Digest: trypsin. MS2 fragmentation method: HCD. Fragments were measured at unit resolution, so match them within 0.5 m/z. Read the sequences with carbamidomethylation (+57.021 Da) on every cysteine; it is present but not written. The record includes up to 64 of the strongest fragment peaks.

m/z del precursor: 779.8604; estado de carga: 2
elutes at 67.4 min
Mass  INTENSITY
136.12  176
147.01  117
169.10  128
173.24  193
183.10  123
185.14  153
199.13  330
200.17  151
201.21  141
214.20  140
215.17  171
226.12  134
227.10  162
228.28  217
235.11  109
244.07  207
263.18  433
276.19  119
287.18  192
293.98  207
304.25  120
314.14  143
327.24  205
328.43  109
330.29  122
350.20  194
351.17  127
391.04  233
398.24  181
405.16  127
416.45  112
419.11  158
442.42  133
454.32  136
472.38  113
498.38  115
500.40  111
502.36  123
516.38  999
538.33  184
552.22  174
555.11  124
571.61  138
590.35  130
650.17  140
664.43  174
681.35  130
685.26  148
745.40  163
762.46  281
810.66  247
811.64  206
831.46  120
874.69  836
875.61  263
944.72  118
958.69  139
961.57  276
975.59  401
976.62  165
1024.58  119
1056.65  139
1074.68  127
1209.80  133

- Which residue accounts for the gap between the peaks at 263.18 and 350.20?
  With a residue mass of 87.03, serine (S) matches the gap of 87.02.

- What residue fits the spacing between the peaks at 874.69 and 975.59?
  Gap of 100.90 observed, consistent with residue mass 101.05 for threonine (T).

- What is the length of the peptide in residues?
  It has 13 residues.

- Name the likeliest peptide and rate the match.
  {"M(+15.99)DSSFTPIEQM(+15.99)LK": "98%"}

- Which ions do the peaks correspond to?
  a2+	235.11
b2+	263.18
b3+	350.20
b4-H2O+	419.11
y5+	664.43
b6+	685.26
y7+	874.69
y7+ iso1	875.61
y8+	975.59
y8+ iso1	976.62
b9+	1024.58
y10+	1209.80

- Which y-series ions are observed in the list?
  y5, y7, y8 and y10.

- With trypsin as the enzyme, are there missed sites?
  There are none.